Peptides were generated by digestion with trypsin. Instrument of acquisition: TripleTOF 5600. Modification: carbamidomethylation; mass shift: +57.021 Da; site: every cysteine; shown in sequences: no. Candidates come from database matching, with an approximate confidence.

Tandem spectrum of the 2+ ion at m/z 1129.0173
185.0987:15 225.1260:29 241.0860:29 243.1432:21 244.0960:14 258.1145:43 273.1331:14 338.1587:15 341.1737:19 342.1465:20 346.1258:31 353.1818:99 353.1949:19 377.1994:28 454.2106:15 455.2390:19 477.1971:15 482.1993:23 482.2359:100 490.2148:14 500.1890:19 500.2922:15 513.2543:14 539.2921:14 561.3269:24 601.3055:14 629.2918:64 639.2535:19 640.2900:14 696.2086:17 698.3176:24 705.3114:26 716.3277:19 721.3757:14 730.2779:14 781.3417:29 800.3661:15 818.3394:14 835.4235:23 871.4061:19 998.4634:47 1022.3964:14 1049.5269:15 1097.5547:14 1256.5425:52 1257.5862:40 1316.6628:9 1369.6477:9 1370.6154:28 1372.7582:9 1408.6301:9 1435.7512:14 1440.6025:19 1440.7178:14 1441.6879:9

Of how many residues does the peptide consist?
A total of 19 residues.

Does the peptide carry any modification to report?
Yes, list cyclisation to pyroglutamate on the N-terminus.

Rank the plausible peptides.
(pyro)-QLQEFSTAIEEYNCALTEK - almost certain

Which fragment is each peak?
[(225.1260, "b2"), (353.1818, "b3"), (377.1994, "y3"), (561.3269, "y5"), (629.2918, "b5"), (698.3176, "b6-H2O"), (716.3277, "b6"), (998.4634, "y8"), (1256.5425, "y10"), (1369.6477, "y11")]

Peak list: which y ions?
y3, y5, y8, y10 and y11.